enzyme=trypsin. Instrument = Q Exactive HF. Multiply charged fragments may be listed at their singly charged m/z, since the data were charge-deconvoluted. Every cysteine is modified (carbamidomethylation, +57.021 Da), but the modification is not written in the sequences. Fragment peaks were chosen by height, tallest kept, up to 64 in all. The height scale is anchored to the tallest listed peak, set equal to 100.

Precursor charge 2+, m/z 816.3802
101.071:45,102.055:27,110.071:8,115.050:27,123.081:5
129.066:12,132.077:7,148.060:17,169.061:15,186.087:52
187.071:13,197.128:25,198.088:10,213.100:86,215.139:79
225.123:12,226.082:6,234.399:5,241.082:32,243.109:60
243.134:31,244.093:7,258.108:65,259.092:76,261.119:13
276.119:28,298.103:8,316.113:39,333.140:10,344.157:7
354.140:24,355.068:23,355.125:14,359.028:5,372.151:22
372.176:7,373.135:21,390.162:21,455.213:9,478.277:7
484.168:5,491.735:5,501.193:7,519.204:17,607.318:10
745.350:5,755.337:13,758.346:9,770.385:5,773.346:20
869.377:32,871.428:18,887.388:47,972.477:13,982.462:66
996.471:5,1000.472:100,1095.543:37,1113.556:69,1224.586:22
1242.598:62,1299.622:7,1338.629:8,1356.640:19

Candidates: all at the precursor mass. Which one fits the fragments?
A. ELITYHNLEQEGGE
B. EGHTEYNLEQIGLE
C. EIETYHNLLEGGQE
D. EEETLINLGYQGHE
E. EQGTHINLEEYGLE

EIETYHNLLEGGQE, candidate C.

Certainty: near certain, 99%
Explained peaks:
* 1000.472 = b8
* 215.139 = a2
* 259.092 = y2-NH3
* 1113.556 = b9
* 982.462 = b8-H2O
* 258.108 = y2-H2O
* 1242.598 = b10
* 243.109 = internal-GGQ
* 186.087 = internal-GQ
* 887.388 = b7
* 101.071 = imm Q
* 316.113 = y3-NH3
* 1095.543 = b9-H2O
* 869.377 = b7-H2O
* 243.134 = b2
* 276.119 = y2
* 102.055 = a1
* 115.050 = internal-GG
* 372.151 = y4-H2O
* 1224.586 = b10-H2O
* 373.135 = y4-NH3
* 390.162 = y4
* 773.346 = b6
* 1356.640 = b12
* 148.060 = y1
* 519.204 = y5
* 169.061 = internal-EG-H2O
* 755.337 = b6-H2O
* 187.071 = internal-EG
* 972.477 = a8
* 225.123 = b2-H2O
* 333.140 = y3
* 455.213 = b4-H2O
* 1338.629 = b12-H2O
* 110.071 = imm H
* 501.193 = y5-H2O
* 372.176 = b3
* 1299.622 = b11
* 478.277 = internal-HNLL
* 244.093 = internal-EGG
* 226.082 = internal-EGG-H2O
* 745.350 = a6
* 996.471 = y9
* 491.735 = b8-H2O^2